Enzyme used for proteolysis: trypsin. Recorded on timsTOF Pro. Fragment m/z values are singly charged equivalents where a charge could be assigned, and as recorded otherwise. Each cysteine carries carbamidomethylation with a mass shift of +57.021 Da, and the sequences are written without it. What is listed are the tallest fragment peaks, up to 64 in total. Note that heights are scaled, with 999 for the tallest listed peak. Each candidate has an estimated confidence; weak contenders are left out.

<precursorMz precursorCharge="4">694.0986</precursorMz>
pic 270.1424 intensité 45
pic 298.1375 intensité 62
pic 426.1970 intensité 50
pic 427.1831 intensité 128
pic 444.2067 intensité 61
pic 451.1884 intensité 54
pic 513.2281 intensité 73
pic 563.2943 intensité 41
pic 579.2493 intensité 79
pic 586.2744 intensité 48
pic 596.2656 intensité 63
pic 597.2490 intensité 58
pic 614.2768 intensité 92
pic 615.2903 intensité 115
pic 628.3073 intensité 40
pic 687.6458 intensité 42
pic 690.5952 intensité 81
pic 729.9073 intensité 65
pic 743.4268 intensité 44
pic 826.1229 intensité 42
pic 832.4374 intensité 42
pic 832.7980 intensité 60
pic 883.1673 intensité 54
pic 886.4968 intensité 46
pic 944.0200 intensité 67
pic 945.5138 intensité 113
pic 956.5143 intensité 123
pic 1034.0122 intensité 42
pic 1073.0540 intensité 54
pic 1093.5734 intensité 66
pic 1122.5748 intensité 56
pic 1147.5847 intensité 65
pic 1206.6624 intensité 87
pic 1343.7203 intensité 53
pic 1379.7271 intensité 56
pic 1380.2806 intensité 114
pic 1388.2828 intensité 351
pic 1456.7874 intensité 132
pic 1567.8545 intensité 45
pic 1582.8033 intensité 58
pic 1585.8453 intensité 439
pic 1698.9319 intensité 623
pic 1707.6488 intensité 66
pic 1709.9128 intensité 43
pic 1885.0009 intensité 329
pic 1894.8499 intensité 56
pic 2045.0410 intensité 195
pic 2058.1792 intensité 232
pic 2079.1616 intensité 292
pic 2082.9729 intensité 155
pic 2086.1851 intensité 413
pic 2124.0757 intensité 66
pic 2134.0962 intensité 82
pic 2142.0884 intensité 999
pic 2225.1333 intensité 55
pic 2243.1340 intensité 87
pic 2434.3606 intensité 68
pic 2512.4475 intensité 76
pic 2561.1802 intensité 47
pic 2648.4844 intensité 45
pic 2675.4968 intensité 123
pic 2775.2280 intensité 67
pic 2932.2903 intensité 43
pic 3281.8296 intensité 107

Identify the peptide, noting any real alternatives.
QDVTSTPCWIEIHLHGPLQWLDK, 99%

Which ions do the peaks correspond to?
y(17) (2142.0884), y(14) (1698.9319), y(13) (1585.8453), y(15) (1885.0009), y(16) (2045.0410), y(12) (1456.7874), b(4)-NH3 (427.1831), y(8) (956.5143), b(6)-H2O (614.2768), y(18) (2243.1340), y(10) (1206.6624), b(5)-H2O (513.2281), y(9) (1093.5734), y(17)-H2O (2124.0757), b(4) (444.2067), y(18)-H2O (2225.1333), y(11) (1343.7203), b(4)-H2O (426.1970), y(13)-H2O (1567.8545), b(18)-H2O^2 (1034.0122)